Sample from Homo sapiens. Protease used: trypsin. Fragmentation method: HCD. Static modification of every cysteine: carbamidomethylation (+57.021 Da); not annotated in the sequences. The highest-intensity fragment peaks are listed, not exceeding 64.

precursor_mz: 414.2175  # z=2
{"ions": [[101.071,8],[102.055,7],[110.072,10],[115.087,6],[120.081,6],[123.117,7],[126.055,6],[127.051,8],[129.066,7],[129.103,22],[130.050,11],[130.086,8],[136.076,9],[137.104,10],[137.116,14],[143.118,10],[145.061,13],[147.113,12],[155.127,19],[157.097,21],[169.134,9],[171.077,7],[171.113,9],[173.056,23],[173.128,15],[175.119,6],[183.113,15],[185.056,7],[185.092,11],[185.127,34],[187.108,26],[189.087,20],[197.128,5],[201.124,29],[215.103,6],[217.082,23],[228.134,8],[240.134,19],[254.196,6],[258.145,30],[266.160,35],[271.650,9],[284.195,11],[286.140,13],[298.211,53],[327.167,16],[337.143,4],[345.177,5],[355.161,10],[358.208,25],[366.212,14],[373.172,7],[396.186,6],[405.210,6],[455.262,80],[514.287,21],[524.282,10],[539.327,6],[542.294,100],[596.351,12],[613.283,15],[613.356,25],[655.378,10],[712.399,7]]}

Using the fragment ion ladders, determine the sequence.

Precursor m/z 414.2175, charge 2+, neutral mass 826.420 Da.

The y series goes from the C-terminus, and its starting value is water plus a proton (19.018):
y1 147.113: +128.095 = K
y3 358.208: +211.095 = a gap (could be N + P, in either order)
y4 455.262: +97.054 = P
y5 542.294: +87.032 = S
y6 655.378: +113.084 = L/I
y7 712.399: +57.021 = G
Intact peptide (MH+) less the final y ion: 115.03 = perhaps D

b-ion ladder, read starting at the N-terminus, from a single proton (1.007):
b2 173.056: +172.049 = a gap (could be D + G, in either order)
b3 286.140: +113.084 = L/I
b4 373.172: +87.032 = S

Together the steps give <115.03>GLSP<211.095>K, with each open stretch written as its mass. Any L could be I.

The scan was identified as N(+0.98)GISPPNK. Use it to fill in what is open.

- N(+0.98): calculated 115.027, observed 115.03
- PN: calculated 211.096, observed 211.095
Peptide mass: 826.418 Da (calculated).

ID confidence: 99%
Assigned peaks:
m/z 129.103: y1-H2O
m/z 130.086: y1-NH3
m/z 145.061: a2
m/z 147.113: y1
m/z 173.056: b2
m/z 228.134: y4++
m/z 258.145: a3
m/z 271.650: y5++
m/z 286.140: b3
m/z 345.177: a4
m/z 355.161: b4-H2O
m/z 358.208: y3
m/z 373.172: b4
m/z 396.186: int. SPPN
m/z 405.210: p-H2O++
m/z 455.262: y4
m/z 524.282: y5-H2O
m/z 542.294: y5
m/z 655.378: y6
m/z 712.399: y7